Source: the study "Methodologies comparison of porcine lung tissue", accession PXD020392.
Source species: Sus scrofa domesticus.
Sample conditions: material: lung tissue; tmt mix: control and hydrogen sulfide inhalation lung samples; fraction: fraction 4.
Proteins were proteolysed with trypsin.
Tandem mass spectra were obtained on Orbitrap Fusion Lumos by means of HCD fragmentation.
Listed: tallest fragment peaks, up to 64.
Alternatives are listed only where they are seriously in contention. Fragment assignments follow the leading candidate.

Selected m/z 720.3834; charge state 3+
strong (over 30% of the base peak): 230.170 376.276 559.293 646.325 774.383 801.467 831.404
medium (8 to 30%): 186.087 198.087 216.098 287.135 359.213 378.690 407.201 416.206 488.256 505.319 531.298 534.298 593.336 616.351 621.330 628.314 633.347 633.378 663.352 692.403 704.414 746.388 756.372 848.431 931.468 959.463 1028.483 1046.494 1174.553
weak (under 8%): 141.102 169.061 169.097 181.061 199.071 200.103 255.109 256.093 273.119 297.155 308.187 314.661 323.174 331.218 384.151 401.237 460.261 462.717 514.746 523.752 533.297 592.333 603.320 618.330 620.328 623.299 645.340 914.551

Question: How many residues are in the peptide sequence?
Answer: It has 16 residues.

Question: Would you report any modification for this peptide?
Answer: Yes. Modification entry: a TMT 6/10/11-plex tag on the N-terminus and a TMT 6/10/11-plex tag on K16.

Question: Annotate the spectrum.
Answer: 376.276 y1, 505.319 y2, 633.378 y3, 704.414 y4, 801.467 y5, 401.237 y5^2, 914.551 y6, 359.213 b1, 488.256 b2, 559.293 b3, 646.325 b4, 774.383 b5, 831.404 b6, 959.463 b7, 1046.494 b8, 1174.553 b9, 616.351 y3-NH3, 308.187 y3-H2O^2, 592.333 y9-NH3^2, 628.314 b4-H2O, 756.372 b5-H2O, 1028.483 b8-H2O, 331.218 a1, 460.261 a2, 531.298 a3, 618.330 a4, 746.388 a5, 931.468 a7, 141.102 internal PA-CO, 169.097 internal PA, 186.087 internal QG, 198.087 internal SQ-H2O, 200.103 internal QA, 216.098 internal SQ, 255.109 internal SQG-H2O, 273.119 internal SQG, 287.135 internal ASQ, 297.155 internal PAQ, 230.170 intact tag

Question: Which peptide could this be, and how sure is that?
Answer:
1) (tmt)-EEASQGQSQALPAQEK(tmt), probability 99%

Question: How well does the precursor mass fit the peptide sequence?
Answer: The expected m/z is 720.3830, making the error +0.6 ppm.

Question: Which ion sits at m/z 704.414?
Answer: That peak, m/z 704.414, is y4: the last 4 residues (AQEK), charge 1+.